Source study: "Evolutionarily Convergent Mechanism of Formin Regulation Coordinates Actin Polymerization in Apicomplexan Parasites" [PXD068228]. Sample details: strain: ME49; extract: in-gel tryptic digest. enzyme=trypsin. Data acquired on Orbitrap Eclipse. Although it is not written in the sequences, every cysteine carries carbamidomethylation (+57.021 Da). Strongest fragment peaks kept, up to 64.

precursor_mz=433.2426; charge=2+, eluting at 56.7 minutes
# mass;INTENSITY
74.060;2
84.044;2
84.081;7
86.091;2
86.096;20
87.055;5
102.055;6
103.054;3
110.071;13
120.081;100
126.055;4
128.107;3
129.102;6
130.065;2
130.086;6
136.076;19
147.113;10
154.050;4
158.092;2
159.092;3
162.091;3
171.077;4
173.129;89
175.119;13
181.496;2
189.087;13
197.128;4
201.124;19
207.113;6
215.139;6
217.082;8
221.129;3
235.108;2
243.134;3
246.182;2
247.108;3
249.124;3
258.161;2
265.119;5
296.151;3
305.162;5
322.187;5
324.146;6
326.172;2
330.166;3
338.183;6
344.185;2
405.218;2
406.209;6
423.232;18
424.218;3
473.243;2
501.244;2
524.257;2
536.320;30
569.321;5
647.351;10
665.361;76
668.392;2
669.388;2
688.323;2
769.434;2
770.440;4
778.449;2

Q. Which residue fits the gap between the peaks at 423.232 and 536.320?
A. The spacing comes out at 113.088. That corresponds to leucine or isoleucine (L/I), residue mass 113.084.

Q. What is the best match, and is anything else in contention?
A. SLEITFR
How sure: 99%

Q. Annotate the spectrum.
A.
120.081,imm. F
173.129,a2
665.361,y5
536.320,y4
86.096,imm. L/I
201.124,b2
423.232,y3
175.119,y1
647.351,y5-H2O
406.209,y3-NH3
215.139,int. IT
102.055,imm. E
305.162,y2-NH3
322.187,y2
197.128,int. IT-H2O
243.134,int. LE
330.166,b3
249.124,int. TF
221.129,int. TF-CO
158.092,y1-NH3
84.044,imm. E-H2O
74.060,imm. T
778.449,y6
326.172,int. EIT-H2O
344.185,int. EIT